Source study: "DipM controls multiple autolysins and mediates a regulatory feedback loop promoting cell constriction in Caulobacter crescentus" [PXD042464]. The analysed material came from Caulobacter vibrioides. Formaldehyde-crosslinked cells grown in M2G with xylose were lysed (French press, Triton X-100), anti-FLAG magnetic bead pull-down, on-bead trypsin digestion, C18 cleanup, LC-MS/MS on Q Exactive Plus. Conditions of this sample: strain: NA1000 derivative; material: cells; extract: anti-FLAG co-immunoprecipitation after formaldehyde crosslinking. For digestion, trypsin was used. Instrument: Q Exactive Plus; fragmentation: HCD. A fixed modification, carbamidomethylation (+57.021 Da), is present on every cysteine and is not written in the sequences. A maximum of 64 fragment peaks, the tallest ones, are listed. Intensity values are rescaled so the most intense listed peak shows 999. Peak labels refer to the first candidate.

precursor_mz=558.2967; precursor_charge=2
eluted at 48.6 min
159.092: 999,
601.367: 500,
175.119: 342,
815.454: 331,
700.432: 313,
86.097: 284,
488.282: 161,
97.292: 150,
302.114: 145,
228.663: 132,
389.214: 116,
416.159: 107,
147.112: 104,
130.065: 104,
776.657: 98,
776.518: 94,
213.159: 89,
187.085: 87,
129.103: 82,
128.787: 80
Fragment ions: 86.097: Imm-L/I, 159.092: Imm-W, 175.119: y1+, 213.159: VL internal, 302.114: WD internal, 389.214: y3+, 416.159: b4+, 488.282: y4+, 601.367: y5+, 700.432: y6+, 815.454: y7+
Rank 1: GGWDVLVVDR, probability 99%
PTMs: none
Elemental formula: C50H78N14O15
Mass error: +1.6 ppm
Share of listed intensity explained: 78%
Protein match: Two-component response regulator (CCNA_02845, A0A0H3CD88)
Residues: 43-52
Species: Caulobacter vibrioides